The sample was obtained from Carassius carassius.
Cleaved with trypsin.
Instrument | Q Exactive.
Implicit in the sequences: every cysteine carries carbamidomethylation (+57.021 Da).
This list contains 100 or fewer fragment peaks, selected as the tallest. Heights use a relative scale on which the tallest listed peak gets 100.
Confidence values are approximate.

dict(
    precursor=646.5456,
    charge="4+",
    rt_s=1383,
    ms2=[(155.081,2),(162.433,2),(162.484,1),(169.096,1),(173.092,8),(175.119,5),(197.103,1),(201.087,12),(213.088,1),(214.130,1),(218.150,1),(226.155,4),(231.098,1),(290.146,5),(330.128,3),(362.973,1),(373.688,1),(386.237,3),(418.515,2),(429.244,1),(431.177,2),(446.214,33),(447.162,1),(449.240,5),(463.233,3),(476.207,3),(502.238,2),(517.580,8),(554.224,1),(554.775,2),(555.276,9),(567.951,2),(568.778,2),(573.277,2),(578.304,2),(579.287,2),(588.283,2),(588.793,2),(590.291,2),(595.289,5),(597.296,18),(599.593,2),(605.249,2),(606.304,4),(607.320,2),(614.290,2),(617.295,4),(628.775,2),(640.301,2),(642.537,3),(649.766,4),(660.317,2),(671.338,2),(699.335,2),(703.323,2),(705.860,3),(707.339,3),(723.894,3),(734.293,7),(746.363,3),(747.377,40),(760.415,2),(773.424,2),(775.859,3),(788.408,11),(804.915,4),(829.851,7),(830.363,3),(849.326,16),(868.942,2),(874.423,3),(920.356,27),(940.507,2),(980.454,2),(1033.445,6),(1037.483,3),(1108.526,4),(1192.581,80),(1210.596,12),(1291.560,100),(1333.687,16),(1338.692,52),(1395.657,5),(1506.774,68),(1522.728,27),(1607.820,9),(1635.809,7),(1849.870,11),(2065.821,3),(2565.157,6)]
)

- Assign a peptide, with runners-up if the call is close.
  NRPGLSYHYTHSHLADEEGEDR (almost certain)

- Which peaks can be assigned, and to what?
  175.119: y1
290.146: y2
463.233: b8²⁺
476.207: y4
517.580: b13³⁺
555.276: b14³⁺
595.289: b10²⁺
605.249: y5
607.320: b6-H2O
617.295: b16³⁺
660.317: b17³⁺
703.323: b18³⁺
707.339: b12²⁺
734.293: y6
775.859: b13²⁺
788.408: b7
829.851: y14²⁺
849.326: y7
920.356: y8
1033.445: y9
1395.657: b12-H2O
1849.870: b16

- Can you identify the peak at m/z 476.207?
  At m/z 476.207 the ion is y4, which denotes the last 4 residues (GEDR), charge 1+.

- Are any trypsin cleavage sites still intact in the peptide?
  No missed cleavages.